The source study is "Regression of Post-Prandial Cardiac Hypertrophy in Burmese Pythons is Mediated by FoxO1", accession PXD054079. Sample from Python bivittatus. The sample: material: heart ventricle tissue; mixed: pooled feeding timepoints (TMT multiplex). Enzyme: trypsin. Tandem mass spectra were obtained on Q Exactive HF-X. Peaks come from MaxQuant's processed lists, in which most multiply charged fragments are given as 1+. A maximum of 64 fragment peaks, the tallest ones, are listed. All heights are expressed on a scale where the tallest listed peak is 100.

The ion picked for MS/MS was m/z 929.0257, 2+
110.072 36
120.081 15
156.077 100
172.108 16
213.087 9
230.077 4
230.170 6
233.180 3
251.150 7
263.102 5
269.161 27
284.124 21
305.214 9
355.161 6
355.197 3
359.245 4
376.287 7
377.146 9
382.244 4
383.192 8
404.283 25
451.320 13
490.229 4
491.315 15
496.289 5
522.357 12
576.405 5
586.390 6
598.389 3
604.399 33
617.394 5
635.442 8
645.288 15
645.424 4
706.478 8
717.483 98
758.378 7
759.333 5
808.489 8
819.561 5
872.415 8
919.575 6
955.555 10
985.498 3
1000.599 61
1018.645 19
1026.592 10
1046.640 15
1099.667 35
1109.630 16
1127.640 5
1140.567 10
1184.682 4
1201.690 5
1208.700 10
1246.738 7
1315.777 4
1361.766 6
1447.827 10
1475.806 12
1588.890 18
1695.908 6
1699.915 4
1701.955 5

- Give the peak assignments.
  110.072 -> H immonium, 120.081 -> F immonium, 156.077 -> y1, 213.087 -> PD internal, 230.077 -> DN internal, 251.150 -> y2-H2O, 263.102 -> FD internal, 269.161 -> y2, 284.124 -> PDA internal, 305.214 -> whole tag, 376.287 -> a1, 377.146 -> FDN internal, 382.244 -> y3, 383.192 -> PDAV internal, 404.283 -> b1, 490.229 -> FDNL internal, 491.315 -> b2, 496.289 -> y4, 576.405 -> a3, 586.390 -> b3-H2O, 604.399 -> b3, 645.288 -> PDAVFD internal, 717.483 -> b4, 758.378 -> y6, 1000.599 -> b7, 1099.667 -> b8, 1140.567 -> y10, 1246.738 -> b9, 1361.766 -> b10, 1475.806 -> b11, 1588.890 -> b12

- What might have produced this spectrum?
  (tmtpro)-VSILPDAVFDNLLH (0.99)

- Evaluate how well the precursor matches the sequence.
  The error is 0.0 ppm relative to the theoretical m/z of 929.0257.

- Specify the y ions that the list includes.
  y1, y2, y3, y4, y6 and y10.